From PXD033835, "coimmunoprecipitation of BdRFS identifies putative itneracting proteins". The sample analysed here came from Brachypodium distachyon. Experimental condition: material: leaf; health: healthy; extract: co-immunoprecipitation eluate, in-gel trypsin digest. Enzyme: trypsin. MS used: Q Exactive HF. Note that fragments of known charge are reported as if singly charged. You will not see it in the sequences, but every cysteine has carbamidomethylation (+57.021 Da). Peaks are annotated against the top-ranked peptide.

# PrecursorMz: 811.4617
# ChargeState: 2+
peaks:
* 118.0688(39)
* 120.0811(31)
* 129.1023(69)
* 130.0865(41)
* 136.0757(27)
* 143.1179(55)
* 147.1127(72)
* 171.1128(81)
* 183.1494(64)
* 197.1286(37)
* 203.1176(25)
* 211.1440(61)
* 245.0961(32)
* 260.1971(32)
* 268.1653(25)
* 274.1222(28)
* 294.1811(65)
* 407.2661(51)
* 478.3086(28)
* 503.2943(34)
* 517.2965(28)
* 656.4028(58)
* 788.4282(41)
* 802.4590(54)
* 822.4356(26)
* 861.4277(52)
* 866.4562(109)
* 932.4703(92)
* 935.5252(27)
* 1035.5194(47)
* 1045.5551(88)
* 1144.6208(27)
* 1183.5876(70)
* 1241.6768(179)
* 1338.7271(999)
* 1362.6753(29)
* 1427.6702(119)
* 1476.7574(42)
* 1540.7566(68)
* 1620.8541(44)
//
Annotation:
147.1127 y1 +K
517.2965 y4 +LQE
861.4277 y7 +SQE
932.4703 y8 +A
1045.5551 y9 +I
1144.6208 y10 +V
1241.6768 y11 +P
1338.7271 y12 +P
171.1128 b2 +GL
478.3086 b5 +LPP
129.1023 y1-H2O
130.0865 y1-NH3
143.1179 a2
802.4590 parent-H2O²⁺
183.1494 int(LP-CO)
197.1286 int(PV)
211.1440 int(LP)
294.1811 int(PPV)
407.2661 int(LPPV)
ID: GLLPPVIASQELQEK
Certainty: confident, 99%
Elemental formula: C73H124N18O23; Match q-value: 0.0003; Source protein: Malic enzyme (LOC100833074, I1HL52); Stretches of unproven order: G1-L2, S9-E11, L12-E14